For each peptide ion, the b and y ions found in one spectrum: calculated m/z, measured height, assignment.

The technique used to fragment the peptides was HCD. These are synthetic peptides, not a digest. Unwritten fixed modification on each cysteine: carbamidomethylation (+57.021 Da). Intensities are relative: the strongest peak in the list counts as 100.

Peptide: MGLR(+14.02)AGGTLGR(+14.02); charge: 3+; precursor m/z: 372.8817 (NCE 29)
189.07 1 b2
189.13 13 y1
246.16 5 y2
359.24 4 y3
408.25 4 y8++
464.79 11 y9++
493.30 100 y10++
517.31 2 y5
574.33 5 y6
645.37 8 y7
758.40 1 b8

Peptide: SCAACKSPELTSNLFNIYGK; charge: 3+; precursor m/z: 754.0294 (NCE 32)
147.11 34 y1
204.13 63 y2
248.07 88 b2
319.11 61 b3
367.20 80 y3
371.20 6 y6++
390.14 25 b4
480.28 37 y4
496.20 20 b9++
550.17 8 b5
594.32 42 y5
678.27 21 b6
741.39 100 y6
760.35 7 b14++
765.30 64 b7
854.48 29 y7
968.52 32 y8
971.49 8 y17++
991.40 72 b9
1055.55 59 y9
1104.48 23 b10
1156.60 41 y10
1269.68 10 y11
1495.78 9 y13

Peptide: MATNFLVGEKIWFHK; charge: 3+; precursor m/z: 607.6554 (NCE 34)
147.11 66 y1
203.08 67 b2
284.17 55 y2
304.13 12 b3
431.24 47 y3
522.78 17 y8++
565.24 9 b5
572.32 50 y9++
617.32 55 y4
628.86 24 y10++
695.86 5 b12++
702.40 36 y11++
730.40 34 y5
759.42 33 y12++
809.94 43 y13++
845.46 41 y14++
858.50 28 y6
987.54 16 y7
1044.56 100 y8
1143.63 69 y9
1256.71 29 y10
1403.78 9 y11

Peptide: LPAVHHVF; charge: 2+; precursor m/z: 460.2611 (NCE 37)
166.09 54 y1
211.14 27 b2
265.15 31 y2
282.18 12 b3
319.67 4 y5++
328.19 11 b6++
355.19 6 y6++
381.25 2 b4
402.21 100 y3
403.72 60 y7++
518.31 22 b5
539.27 51 y4
638.34 31 y5
655.37 15 b6
709.38 56 y6
806.43 20 y7

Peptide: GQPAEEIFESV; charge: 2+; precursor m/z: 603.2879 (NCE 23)
118.09 35 y1
186.09 67 b2
205.12 100 y2
334.16 26 y3
481.23 42 y4
483.22 31 b5
594.31 31 y5
612.26 22 b6
723.36 14 y6
725.35 50 b7
872.41 17 b8
1001.46 38 b9
1020.49 70 y9

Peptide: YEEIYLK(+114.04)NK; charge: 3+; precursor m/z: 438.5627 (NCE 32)
147.11 14 y1
261.16 69 y2
293.11 79 b2
422.16 99 b3
503.29 100 y3
535.24 29 b4
616.38 50 y4
698.30 4 b5
779.44 26 y5

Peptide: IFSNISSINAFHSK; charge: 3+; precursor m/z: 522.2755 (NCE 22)
234.14 2 y2
261.16 21 b2
348.19 1 b3
352.18 2 y6++
371.20 2 y3
408.72 1 y7++
452.24 1 y8++
462.23 3 b4
495.75 6 y9++
518.27 4 y4
552.30 4 y10++
575.32 3 b5
589.31 3 y5
609.32 6 y11++
652.83 100 y12++
703.35 11 y6
726.37 46 y13++
749.38 2 b7
816.44 3 y7
903.47 4 y8
990.50 9 y9

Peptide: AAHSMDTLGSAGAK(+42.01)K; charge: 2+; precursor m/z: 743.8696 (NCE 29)
147.11 11 y1
280.14 52 b3
317.22 24 y2
367.17 21 b4
388.26 8 y3
445.28 13 y4
498.21 9 b5
516.31 10 y5
603.35 5 y6
613.24 12 b6
660.37 34 y7
672.83 100 y13++
708.35 13 y14++
714.29 3 b7
773.45 12 y8
827.37 11 b8
874.50 28 y9
884.39 3 b9
971.43 3 b10
989.53 27 y10
1099.48 3 b12
1120.57 33 y11
1170.52 4 b13
1207.60 66 y12
1340.63 4 b14

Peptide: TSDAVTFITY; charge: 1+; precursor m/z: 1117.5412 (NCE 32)
182.08 5 y1
189.09 10 b2
283.13 26 y2
304.11 61 b3
375.15 100 b4
396.21 3 y3
474.22 41 b5
575.27 23 b6
722.34 14 b7
835.42 3 b8

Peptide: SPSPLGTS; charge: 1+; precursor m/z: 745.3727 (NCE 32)
185.09 24 b2
264.12 2 y3
272.12 14 b3
377.20 4 y4
474.26 100 y5
482.26 15 b5
539.28 11 b6
561.29 17 y6
640.33 10 b7
658.34 5 y7

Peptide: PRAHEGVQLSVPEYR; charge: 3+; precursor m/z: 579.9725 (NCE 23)
175.12 2 y1
282.64 17 y4++
296.15 2 b5++
324.66 8 b6++
332.18 2 y5++
338.18 16 y2
374.20 23 b7++
438.23 91 b8++
462.26 7 b4
494.77 64 b9++
496.26 5 y8++
538.29 39 b10++
564.28 100 y4
574.31 42 y10++
587.82 44 b11++
591.30 4 b5
638.83 2 y11++
648.32 3 b6
663.35 19 y5
700.87 12 b13++
747.39 18 b7
750.38 57 y6
863.46 32 y7
875.45 6 b8
991.52 12 y8
1174.63 4 b11

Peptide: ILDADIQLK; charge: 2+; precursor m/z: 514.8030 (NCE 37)
147.11 13 y1
227.18 31 b2
260.20 31 y2
342.20 10 b3
388.26 40 y3
413.24 1 b4
501.34 44 y4
528.27 11 b5
616.37 17 y5
687.40 37 y6
769.41 3 b7
802.43 100 y7
915.51 35 y8